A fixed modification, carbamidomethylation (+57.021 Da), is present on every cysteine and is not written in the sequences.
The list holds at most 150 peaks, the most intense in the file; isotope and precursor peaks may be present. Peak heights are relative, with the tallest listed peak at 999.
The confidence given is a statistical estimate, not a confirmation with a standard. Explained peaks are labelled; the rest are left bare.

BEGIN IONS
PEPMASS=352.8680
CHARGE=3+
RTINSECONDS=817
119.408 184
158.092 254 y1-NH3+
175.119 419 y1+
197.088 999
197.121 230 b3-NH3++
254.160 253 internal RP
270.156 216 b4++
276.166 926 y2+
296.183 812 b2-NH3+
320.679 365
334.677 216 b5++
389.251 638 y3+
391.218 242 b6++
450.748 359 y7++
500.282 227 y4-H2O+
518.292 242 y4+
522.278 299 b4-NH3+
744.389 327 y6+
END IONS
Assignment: RRPEEITR
Estimated confidence: near certain, 99%
Mods: none
Formula: C43H77N17O14
Theoretical neutral mass: 1055.5836 Da
Mass error: -1.3 ppm
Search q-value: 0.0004
Protein match: Mucin-5AC (MUC5AC, P98088)
Species: Homo sapiens
Residues whose order the peaks leave open: P3-E4

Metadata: Organism: Homo sapiens. Conditions of this sample: material: sputum. Proteins were proteolysed with trypsin. For these measurements the instrument was Q Exactive HF.